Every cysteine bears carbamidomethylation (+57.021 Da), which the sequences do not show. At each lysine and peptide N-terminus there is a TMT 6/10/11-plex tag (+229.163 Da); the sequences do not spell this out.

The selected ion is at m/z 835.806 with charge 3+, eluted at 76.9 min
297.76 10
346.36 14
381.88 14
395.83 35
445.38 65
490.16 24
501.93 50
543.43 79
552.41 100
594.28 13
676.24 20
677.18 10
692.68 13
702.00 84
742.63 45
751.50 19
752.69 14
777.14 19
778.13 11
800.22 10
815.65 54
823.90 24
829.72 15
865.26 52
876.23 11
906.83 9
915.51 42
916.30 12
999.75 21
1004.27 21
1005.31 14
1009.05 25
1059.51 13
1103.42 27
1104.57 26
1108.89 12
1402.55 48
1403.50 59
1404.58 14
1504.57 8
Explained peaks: 297.76 = b3²⁺, 346.36 = b4²⁺, 395.83 = b5²⁺, 445.38 = b6²⁺, 490.16 = y4, 501.93 = b7²⁺, 552.41 = b8²⁺ or y9²⁺, 676.24 = y5, 677.18 = y5+i, 692.68 = b11-H2O²⁺ or y12-H2O²⁺, 702.00 = b11²⁺ or y12²⁺, 751.50 = b12²⁺, 777.14 = y6, 778.13 = y6+i, 800.22 = y14-NH3²⁺ or y14-H2O²⁺, 815.65 = b13²⁺, 829.72 = prec-H2O³⁺, 865.26 = b14²⁺, 876.23 = y7, 906.83 = b15-NH3²⁺ or b15-H2O²⁺, 915.51 = b15²⁺, 999.75 = b16-H2O²⁺ or b16-NH3²⁺, 1004.27 = y8, 1005.31 = y8+i, 1009.05 = b16²⁺, 1059.51 = b17²⁺, 1103.42 = y9 or b8, 1108.89 = b18²⁺, 1402.55 = y12 or b11
Top hit: LHNPVVLTPTTVQVTWTVDR
Conf.: very strong, 99%
Not ruled out: nothing close
Mods: only the fixed ones
Elemental formula: C111[13C]4H186N29[15N]O32
Monoisotopic mass: 2504.3954 Da
Intensity explained: 73%
Cleavages seen: 12 of 19
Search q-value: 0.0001
Protein's organism: Mus musculus
Neutral mass: 2504.396 Da
Residues the ladder does not order: L1-N3, T8-V12, D19-R20

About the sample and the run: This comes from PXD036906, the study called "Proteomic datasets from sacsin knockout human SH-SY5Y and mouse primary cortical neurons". The biological material was derived from Mus musculus. The peptides come from proteins digested with trypsin. The technique used to fragment the peptides was CID. Low-resolution MS/MS; allow 0.5 m/z on fragment masses.